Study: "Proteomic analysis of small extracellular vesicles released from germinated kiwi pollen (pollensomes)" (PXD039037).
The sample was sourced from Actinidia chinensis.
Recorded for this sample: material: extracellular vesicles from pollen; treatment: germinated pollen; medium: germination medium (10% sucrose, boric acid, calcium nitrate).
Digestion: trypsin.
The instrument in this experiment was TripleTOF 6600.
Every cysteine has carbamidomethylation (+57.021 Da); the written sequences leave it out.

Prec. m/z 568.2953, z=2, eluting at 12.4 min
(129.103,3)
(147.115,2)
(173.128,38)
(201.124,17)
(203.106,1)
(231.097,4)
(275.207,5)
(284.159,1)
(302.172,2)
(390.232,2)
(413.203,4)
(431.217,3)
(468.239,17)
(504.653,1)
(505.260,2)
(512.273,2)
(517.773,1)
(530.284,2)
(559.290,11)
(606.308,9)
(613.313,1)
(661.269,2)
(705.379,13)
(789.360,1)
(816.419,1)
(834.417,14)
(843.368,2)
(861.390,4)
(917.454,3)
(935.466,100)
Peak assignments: 147.115 y1 +K; 275.207 y2 +K; 390.232 y3 +D; 505.260 y4 +D; 606.308 y5 +T; 705.379 y6 +V; 834.417 y7 +E; 935.466 y8 +T; 468.239 y8++; 517.773 y9++ +V; 201.124 b2 +TV; 302.172 b3 +T; 431.217 b4 +E; 530.284 b5 +V; 861.390 b8 +TDD; 129.103 y1-H2O; 816.419 y7-H2O; 917.454 y8-H2O; 284.159 b3-H2O; 413.203 b4-H2O; 512.273 b5-H2O; 613.313 b6-H2O; 843.368 b8-H2O; 173.128 a2; 559.290 p-H2O++; 231.097 internal TE
Sequence: TVTEVTDDKK
How sure: 99%
Molecular formula: C47H82N12O20; Calculated monoisotopic mass: 1134.5768 Da; Precursor error: -0.7 ppm; Observed mass: 1134.576 Da; Residues the ladder does not order: none